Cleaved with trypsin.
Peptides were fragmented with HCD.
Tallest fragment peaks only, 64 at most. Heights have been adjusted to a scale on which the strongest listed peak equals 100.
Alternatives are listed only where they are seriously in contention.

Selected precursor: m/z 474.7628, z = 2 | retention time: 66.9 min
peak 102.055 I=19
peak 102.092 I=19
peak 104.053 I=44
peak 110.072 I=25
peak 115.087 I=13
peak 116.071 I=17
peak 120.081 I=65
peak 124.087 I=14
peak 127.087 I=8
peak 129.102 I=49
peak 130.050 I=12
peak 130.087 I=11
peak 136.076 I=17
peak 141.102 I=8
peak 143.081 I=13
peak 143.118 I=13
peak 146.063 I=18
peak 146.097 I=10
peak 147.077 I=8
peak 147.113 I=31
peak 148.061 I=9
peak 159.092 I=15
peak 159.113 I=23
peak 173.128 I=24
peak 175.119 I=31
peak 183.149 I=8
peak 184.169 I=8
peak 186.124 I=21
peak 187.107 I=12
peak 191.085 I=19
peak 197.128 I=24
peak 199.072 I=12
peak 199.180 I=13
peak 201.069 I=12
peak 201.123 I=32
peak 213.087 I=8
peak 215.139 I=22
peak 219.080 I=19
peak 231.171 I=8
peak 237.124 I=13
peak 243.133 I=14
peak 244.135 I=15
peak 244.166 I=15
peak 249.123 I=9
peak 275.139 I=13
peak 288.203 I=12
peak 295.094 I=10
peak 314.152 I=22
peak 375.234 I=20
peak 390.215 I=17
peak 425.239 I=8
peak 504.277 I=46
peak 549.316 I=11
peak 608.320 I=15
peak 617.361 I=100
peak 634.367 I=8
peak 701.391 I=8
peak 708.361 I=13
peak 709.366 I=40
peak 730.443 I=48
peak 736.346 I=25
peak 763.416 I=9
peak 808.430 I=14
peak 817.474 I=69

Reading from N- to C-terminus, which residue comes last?
Residue: arginine (R).

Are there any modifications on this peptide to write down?
No modifications to list.

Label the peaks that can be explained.
102.055 Imm-E, 104.053 Imm-M, 175.119 y1, 191.085 a2, 201.069 b2-18, 219.080 b2, 288.203 y2, 314.152 b3-18, 375.234 y3, 504.277 y4, 617.361 y5, 730.443 y6, 817.474 y7

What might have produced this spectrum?
MSIIESIR
Reliability: 0.99

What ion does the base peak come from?
Peak at m/z 617.361, assigned y5: the last 5 residues (IESIR), charge 1+.

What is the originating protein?
Chloramphenicol resistance protein (GXM18_27465, A0ABX6JFC2), residues 1 to 8.